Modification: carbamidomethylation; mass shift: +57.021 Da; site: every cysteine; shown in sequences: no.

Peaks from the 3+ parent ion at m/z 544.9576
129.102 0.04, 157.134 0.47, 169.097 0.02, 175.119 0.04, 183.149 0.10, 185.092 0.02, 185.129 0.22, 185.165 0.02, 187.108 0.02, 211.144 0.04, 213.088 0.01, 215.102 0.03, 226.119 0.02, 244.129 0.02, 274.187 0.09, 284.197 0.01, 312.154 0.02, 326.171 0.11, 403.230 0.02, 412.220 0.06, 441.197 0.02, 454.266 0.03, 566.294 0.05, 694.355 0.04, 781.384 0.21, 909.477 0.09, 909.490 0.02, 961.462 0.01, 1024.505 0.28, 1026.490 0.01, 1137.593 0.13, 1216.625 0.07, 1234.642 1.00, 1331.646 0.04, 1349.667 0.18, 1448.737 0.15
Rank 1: none found
Neutral mass: 1631.851 Da

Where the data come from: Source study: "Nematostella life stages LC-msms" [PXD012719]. The sample was sourced from Nematostella vectensis. Peptides were produced with trypsin as the protease. The spectra were recorded on Q Exactive. Processing: isotope clusters collapsed and converted to charge 1; other peaks left as measured.